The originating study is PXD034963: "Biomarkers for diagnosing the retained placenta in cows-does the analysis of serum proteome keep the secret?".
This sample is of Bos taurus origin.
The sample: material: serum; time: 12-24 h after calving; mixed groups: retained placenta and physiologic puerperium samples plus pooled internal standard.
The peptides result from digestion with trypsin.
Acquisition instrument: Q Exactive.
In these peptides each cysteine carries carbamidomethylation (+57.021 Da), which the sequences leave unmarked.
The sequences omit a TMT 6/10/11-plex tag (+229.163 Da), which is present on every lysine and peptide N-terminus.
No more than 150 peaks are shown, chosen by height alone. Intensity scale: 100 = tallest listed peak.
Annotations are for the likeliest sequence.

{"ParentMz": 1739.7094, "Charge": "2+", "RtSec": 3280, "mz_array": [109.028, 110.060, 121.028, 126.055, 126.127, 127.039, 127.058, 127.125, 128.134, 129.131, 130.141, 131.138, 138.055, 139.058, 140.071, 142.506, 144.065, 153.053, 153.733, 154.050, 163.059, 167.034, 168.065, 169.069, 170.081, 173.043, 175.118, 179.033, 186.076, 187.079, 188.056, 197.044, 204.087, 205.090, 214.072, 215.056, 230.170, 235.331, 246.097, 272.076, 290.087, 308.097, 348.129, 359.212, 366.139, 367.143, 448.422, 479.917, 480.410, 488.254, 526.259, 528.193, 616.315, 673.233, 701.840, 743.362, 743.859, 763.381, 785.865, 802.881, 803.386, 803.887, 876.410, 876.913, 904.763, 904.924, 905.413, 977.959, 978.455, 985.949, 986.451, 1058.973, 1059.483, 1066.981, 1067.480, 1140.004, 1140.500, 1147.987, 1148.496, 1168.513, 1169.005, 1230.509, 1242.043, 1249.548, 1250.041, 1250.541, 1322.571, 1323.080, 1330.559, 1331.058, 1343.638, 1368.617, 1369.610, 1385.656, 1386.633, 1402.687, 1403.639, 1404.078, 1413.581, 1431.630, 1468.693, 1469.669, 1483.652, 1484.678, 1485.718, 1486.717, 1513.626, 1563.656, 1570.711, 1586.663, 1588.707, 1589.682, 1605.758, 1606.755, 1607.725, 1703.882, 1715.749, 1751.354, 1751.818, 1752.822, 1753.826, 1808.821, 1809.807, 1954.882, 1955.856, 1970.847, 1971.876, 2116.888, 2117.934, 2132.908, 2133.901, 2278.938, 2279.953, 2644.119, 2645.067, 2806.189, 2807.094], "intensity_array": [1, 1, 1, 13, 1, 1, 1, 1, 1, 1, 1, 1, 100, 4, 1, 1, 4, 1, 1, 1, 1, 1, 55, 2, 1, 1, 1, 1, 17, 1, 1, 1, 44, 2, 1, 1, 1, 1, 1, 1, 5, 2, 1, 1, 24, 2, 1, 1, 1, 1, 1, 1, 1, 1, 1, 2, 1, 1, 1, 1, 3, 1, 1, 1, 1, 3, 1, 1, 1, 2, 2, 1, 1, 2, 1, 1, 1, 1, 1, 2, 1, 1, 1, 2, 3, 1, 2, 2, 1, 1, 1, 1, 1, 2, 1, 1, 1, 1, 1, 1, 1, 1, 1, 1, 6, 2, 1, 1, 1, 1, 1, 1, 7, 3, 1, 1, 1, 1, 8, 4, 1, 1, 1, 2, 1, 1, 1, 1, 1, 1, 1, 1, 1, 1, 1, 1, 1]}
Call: no confident match
Observed mass: 3477.404 Da